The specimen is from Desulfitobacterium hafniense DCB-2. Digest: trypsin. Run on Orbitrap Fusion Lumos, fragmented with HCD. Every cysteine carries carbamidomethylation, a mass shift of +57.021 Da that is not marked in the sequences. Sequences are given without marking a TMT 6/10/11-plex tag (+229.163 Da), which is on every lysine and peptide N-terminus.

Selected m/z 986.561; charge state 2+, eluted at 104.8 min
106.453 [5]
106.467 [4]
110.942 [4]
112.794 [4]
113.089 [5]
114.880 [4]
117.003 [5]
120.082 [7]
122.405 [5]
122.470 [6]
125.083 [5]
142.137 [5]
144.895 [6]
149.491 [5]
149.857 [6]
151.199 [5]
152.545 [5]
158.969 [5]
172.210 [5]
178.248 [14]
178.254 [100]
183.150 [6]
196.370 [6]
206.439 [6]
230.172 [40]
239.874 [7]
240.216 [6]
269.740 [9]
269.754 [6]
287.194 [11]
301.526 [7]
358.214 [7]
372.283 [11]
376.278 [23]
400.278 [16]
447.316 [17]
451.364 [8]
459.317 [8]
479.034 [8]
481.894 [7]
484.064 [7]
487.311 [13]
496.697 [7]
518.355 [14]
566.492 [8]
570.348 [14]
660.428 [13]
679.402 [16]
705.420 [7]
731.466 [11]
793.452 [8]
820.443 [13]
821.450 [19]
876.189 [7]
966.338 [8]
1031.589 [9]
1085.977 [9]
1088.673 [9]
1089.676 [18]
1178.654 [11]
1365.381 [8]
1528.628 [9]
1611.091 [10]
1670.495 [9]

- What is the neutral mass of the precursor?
  1971.107 Da, obtained as 2 × (m/z − 1.00728).

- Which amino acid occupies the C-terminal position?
  Lysine [K].

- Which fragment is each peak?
  y1+ +K = 376.278 | y2+ +A = 447.316 | y3+ +A = 518.355 | y5+ +AA = 660.428 | y6+ +A = 731.466 | y9+ +PLF = 1088.673 | b1+ +G = 287.194 | b2+ +I = 400.278 | b3+ +S = 487.311 | b4-CH4SO+ = 570.348 | b6-CH4SO+ = 820.443 | a2+ = 372.283 | a3+ = 459.317 | internal PLF = 358.214 | immonium F = 120.082 | whole tag = 230.172

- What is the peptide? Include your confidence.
  GISM(ox)YSPLFAAAAAK
Estimated confidence: firm, 99%
Also possible: n/a